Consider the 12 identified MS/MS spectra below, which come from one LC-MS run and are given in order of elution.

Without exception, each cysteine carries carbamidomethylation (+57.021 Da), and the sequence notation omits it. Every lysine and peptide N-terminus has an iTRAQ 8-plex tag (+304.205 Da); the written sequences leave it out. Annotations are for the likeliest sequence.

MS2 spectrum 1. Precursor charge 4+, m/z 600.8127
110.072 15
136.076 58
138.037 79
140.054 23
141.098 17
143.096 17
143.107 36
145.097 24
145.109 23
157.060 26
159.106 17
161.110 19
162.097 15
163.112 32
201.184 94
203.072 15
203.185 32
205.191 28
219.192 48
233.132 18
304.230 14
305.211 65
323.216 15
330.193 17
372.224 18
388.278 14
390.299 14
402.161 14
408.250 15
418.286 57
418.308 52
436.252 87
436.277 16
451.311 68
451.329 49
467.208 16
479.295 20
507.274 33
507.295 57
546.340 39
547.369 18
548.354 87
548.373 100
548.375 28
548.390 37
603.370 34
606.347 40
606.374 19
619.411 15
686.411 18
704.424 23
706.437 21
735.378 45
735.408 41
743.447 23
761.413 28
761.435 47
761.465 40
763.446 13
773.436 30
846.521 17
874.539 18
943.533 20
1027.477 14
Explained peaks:
451.311	y1 +K
548.373	y2 +P
619.411	y3 +A
706.437	y4 +S
418.286	b1 +L
546.340	b2 +Q
603.370	b3 +G
704.424	b4 +T
761.435	b5 +G
874.539	b6 +I
686.411	b4-H2O
743.447	b5-H2O
943.533	b7-H2O
390.299	a1
846.521	a6
305.211	cleaved tag
Call: LQGTGISSGSSDGAATSAPK (almost certain)
PTMs: only the fixed ones; Precursor mass error: -22.3 ppm; Intensity explained: 28%; Cleavages seen: 10 of 19; Taxon: Arachis hypogaea; Order not shown by the fragments: S7-T16

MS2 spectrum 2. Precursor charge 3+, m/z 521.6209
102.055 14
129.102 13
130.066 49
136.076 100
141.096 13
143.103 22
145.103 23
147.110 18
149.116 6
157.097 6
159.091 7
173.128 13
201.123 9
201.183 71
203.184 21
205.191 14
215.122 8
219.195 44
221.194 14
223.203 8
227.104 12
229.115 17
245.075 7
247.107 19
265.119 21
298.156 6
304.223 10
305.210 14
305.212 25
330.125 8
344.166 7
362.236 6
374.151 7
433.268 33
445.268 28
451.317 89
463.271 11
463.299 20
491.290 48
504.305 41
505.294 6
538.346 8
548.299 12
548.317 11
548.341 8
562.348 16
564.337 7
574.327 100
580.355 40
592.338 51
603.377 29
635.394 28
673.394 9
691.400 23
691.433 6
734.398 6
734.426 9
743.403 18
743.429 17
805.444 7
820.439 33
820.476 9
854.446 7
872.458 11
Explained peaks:
451.317	y1 +K
580.355	y2 +E
743.429	y3 +Y
872.458	y4 +E
491.290	b1 +W
592.338	b2 +T
691.400	b3 +V
820.439	b4 +E
562.348	y2-H2O
854.446	y4-H2O
574.327	b2-H2O
673.394	b3-H2O
463.299	a1
564.337	a2
173.128	TV-CO internal
201.123	TV internal
229.115	VE internal
102.055	immonium E
136.076	immonium Y
159.091	immonium W
305.210	cleaved tag
Call: WTVEYEK (almost certain)
PTMs: only the fixed ones; Precursor mass error: -12.3 ppm; Intensity explained: 47%; Cleavages seen: 6 of 6; Order not shown by the fragments: none

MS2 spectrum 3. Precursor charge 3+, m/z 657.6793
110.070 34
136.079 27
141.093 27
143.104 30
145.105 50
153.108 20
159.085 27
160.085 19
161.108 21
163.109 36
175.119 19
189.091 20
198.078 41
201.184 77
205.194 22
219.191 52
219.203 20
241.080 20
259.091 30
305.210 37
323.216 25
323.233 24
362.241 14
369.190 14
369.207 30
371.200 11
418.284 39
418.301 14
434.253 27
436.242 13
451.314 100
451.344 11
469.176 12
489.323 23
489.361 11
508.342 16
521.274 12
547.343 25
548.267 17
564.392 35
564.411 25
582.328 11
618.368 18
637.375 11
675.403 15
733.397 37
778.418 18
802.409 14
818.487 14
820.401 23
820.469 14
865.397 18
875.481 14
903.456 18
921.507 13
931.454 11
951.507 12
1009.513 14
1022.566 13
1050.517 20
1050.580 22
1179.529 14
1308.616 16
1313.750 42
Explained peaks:
451.314	y1 +K
564.411	y2 +L
1050.580	y6
418.301	b1 +L
489.323	b2 +A
618.368	b3 +E
733.397	b4 +D
820.401	b5 +S
921.507	b6 +T
1050.517	b7 +E
1179.529	b8 +E
1308.616	b9 +E
802.409	b5-H2O
903.456	b6-H2O
305.210	cleaved tag
Call: LAEDSTEEEVLK (almost certain)
PTMs: only the fixed ones; Precursor mass error: -25.8 ppm; Intensity explained: 26%; Cleavages seen: 11 of 11; Order not shown by the fragments: none

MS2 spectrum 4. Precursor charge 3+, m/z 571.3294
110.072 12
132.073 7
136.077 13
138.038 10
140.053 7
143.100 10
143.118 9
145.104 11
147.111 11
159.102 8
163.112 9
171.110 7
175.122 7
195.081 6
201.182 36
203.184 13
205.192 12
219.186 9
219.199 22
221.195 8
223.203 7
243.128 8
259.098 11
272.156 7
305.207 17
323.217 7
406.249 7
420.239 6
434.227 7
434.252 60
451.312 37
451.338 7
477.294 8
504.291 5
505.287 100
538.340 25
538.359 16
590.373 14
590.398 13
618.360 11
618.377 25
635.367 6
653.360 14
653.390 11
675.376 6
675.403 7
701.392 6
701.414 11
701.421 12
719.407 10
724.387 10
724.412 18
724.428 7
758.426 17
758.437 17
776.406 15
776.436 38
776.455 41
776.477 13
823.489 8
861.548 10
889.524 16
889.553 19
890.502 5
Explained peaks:
451.312	y1 +K
538.359	y2 +S
653.390	y3 +D
724.412	y4 +A
823.489	y5 +V
434.252	b1 +E
505.287	b2 +A
618.377	b3 +I
719.407	b4 +T
776.455	b5 +G
889.524	b6 +I
635.367	y3-H2O
701.414	b4-H2O
758.437	b5-H2O
406.249	a1
477.294	a2
590.373	a3
143.118	GI-CO internal
171.110	GI internal
272.156	ITG internal
305.207	cleaved tag
Call: EAITGIVADSK (almost certain)
PTMs: only the fixed ones; Precursor mass error: -18.3 ppm; Intensity explained: 47%; Cleavages seen: 10 of 10; Order not shown by the fragments: none

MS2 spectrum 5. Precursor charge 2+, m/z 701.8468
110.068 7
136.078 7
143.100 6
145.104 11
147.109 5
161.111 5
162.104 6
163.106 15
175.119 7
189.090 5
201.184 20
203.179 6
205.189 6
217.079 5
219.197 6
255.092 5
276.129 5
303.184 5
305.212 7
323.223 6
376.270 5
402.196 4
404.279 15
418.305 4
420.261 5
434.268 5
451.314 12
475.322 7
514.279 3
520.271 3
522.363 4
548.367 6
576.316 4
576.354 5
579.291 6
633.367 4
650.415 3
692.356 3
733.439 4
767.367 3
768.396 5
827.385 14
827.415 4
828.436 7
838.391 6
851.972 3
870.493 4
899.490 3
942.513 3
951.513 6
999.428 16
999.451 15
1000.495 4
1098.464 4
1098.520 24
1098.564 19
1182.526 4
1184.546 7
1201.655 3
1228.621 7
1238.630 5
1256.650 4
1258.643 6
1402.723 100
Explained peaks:
175.119	y1 +R
579.291	y4 +QFE
827.415	y6 +TF
999.451	y8 +GD
404.279	b1 +V
1228.621	b8
1402.723	parent
305.212	cleaved tag
Call: VGDTFQFER (highly likely)
PTMs: only the fixed ones; Precursor mass error: -28.8 ppm; Intensity explained: 31%; Cleavages seen: 4 of 8; Taxon: Arachis hypogaea; Order not shown by the fragments: G2-D3, T4-F5, Q6-E8

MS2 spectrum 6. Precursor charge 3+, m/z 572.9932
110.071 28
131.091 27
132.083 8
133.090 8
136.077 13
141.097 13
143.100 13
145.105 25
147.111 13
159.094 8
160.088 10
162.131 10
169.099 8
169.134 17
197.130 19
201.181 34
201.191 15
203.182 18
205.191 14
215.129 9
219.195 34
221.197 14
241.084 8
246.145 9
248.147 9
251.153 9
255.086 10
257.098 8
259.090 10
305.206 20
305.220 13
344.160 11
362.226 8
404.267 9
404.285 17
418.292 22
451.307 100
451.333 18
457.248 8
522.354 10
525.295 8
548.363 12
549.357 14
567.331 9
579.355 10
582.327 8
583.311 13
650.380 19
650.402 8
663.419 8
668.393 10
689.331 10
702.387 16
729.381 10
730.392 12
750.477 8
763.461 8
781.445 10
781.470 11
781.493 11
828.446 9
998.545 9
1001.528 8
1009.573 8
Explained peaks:
451.307	y1 +K
579.355	y2 +Q
525.295	y6²⁺
404.285	b1 +V
567.331	b2 +Y
668.393	b3 +T
781.470	b4 +L
1009.573	b6 +VE
650.380	b3-H2O
763.461	b4-H2O
136.077	immonium Y
305.206	cleaved tag
Call: VYTLVEEQK (almost certain)
PTMs: only the fixed ones; Precursor mass error: -19.9 ppm; Intensity explained: 26%; Cleavages seen: 7 of 8; Order not shown by the fragments: V5-E6

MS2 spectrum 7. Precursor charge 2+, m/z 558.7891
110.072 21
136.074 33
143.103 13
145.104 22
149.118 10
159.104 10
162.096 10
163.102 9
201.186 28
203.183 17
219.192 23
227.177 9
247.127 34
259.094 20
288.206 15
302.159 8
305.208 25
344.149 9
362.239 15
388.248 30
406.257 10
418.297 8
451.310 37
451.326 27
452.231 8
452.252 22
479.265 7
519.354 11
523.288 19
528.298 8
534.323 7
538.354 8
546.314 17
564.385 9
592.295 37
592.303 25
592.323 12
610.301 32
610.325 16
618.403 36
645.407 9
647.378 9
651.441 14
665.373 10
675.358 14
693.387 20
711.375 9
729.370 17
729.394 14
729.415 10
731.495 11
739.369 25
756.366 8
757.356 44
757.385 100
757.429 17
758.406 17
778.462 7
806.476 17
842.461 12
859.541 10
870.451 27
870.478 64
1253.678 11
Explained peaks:
247.127	y2 +LD
665.373	y6
452.252	b1 +M[Oxidation]
523.288	b2 +A
610.325	b3 +S
757.385	b4 +F
870.478	b5 +I
592.303	b3-H2O
693.387	b4-CH4SO
739.369	b4-H2O
806.476	b5-CH4SO
729.394	a4
Call: M[Oxidation]ASFILD (almost certain)
PTMs: oxidation on M1; Precursor mass error: -18.2 ppm; Intensity explained: 30%; Cleavages seen: 5 of 6; Taxon: Arachis hypogaea; Order not shown by the fragments: L6-D7

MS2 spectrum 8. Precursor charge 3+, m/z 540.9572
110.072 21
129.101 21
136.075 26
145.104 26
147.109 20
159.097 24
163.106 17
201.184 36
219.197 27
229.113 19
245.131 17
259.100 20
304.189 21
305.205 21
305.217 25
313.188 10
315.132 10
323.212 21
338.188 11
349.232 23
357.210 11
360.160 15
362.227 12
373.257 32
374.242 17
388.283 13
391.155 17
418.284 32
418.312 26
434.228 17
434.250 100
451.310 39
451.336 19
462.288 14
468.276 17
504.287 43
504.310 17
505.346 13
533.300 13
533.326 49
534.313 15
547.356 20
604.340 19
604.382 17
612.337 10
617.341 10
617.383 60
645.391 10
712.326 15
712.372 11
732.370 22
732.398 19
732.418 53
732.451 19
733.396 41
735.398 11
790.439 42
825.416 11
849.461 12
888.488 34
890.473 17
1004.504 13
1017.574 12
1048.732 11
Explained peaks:
373.257	y3 +VVR
504.287	y4 +M
617.383	y5 +L
732.398	y6 +D
888.488	y8 +GV
1017.574	y9 +E
434.250	b1 +E
533.326	b2 +V
604.340	b3 +A
733.396	b4 +E
790.439	b5 +G
1004.504	b7 +VD
505.346	a2
360.160	DLM internal
305.205	cleaved tag
Call: EVAEGVDLMVVR (almost certain)
PTMs: only the fixed ones; Precursor mass error: -22.3 ppm; Intensity explained: 36%; Cleavages seen: 9 of 11; Order not shown by the fragments: V10-R12

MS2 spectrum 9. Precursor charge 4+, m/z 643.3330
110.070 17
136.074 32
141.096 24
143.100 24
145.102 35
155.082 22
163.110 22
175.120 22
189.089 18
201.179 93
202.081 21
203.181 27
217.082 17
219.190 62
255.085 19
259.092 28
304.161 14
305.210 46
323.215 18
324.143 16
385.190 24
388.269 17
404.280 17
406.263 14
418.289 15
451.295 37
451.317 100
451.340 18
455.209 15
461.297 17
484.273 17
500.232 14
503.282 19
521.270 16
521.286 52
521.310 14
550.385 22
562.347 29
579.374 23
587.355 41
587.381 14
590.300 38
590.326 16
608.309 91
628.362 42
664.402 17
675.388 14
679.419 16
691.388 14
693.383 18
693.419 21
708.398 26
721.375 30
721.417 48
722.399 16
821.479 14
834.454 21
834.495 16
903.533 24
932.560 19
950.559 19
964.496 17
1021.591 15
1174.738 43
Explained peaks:
451.317	y1 +K
579.374	y2 +Q
708.398	y3 +E
821.479	y4 +L
950.559	y5 +E
1021.591	y6 +A
406.263	b1 +T
521.286	b2 +D
608.309	b3 +S
721.417	b4 +L
834.495	b5 +L
562.347	y2-NH3
691.388	y3-NH3
932.560	y5-H2O
503.282	b2-H2O
590.300	b3-H2O
903.533	b6-H2O
500.232	ELEQ internal
305.210	cleaved tag
Call: TDSLLSEALSNNAELEQK (almost certain)
PTMs: only the fixed ones; Precursor mass error: -25.9 ppm; Intensity explained: 36%; Cleavages seen: 11 of 17; Order not shown by the fragments: S6-N12

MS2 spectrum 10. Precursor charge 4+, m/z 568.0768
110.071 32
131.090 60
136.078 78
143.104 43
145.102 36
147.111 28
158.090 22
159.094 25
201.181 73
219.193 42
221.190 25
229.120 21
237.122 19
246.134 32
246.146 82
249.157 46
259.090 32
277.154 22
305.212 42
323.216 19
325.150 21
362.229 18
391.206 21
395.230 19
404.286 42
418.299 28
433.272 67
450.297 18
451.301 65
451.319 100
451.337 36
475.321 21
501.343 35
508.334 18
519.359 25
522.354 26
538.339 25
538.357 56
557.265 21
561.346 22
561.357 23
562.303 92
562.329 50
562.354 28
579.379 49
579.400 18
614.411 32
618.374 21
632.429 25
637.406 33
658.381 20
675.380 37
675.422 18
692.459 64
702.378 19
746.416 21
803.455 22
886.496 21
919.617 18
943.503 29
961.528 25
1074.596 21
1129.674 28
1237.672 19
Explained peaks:
451.319	y1 +K
579.379	y2 +Q
692.459	y3 +L
433.272	b1 +Q
562.303	b2 +E
675.380	b3 +L
746.416	b4 +A
803.455	b5 +G
961.528	b7 +TG
1074.596	b8 +I
1237.672	b9 +Y
561.357	y2-H2O
562.354	y2-NH3
675.422	y3-NH3
508.334	y6-NH3²⁺
658.381	b3-NH3
886.496	b6-H2O
943.503	b7-H2O
136.078	immonium Y
305.212	cleaved tag
Call: QELAGTGIYLNILQK (almost certain)
PTMs: only the fixed ones; Precursor mass error: -23.0 ppm; Intensity explained: 36%; Cleavages seen: 11 of 14; Order not shown by the fragments: T6-G7, L10-I12

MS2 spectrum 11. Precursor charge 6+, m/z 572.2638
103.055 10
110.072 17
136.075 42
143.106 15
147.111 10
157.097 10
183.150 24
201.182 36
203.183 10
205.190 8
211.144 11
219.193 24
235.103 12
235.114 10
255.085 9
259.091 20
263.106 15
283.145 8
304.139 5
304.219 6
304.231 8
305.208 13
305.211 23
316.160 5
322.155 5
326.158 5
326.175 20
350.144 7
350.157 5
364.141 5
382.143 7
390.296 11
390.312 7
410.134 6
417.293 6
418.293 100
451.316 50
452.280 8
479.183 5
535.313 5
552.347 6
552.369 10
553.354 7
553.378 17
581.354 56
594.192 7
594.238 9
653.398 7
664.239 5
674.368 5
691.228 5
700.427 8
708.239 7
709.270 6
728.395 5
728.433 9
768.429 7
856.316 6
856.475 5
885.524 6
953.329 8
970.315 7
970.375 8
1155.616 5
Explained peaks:
451.316	y1 +K
552.369	y2 +T
653.398	y3 +T
768.429	y4 +D
418.293	b1 +L
581.354	b2 +Y
728.433	b3 +F
856.475	b4 +Q
390.296	a1
553.354	a2
700.427	a3
350.144	PDH internal
479.183	PDHE internal
110.072	immonium H
136.075	immonium Y
305.211	cleaved tag
Call: LYFQTM[Oxidation]DPDHEDNFDFDPLDTTK (highly likely)
PTMs: oxidation on M6; Precursor mass error: -18.2 ppm; Intensity explained: 44%; Cleavages seen: 8 of 22; Taxon: Arachis hypogaea; Order not shown by the fragments: T5-L19

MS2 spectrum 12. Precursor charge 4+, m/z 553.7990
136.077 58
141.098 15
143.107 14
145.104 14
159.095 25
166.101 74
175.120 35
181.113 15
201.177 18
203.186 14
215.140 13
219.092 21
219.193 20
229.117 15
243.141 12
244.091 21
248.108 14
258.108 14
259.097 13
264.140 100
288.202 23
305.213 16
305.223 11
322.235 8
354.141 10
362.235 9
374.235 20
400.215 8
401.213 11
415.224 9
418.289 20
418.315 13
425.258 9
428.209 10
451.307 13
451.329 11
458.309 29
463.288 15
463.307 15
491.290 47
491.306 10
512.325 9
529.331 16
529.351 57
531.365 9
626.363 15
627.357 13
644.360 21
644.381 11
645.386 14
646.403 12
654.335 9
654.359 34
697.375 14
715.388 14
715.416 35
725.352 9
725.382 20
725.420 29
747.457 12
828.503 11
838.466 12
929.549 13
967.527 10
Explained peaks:
175.120	y1 +R
288.202	y2 +I
458.309	y4 +GL
529.351	y5 +A
644.381	y6 +D
715.416	y7 +A
828.503	y8 +L
929.549	y9 +T
491.290	b1 +W
654.359	b2 +Y
967.527	b5 +ALE
512.325	y5-NH3
627.357	y6-NH3
463.307	a1
626.363	a2
244.091	DAG internal
258.108	ADA internal
401.213	TLAD internal
136.077	immonium Y
159.095	immonium W
305.213	cleaved tag
Call: WYALEQSTTLADAGLIR (almost certain)
PTMs: only the fixed ones; Precursor mass error: -7.8 ppm; Intensity explained: 40%; Cleavages seen: 11 of 16; Order not shown by the fragments: A3-E5, Q6-T8, G14-L15

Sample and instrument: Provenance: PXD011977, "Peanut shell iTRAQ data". Origin (species): Arachis hypogaea. Recorded for this sample: run type: fraction series; material: shell; extract: high-pH reversed-phase peptide fraction; itraq channels: mixed treatment conditions. The peptides come from proteins digested with trypsin. MS instrument: TripleTOF 5600.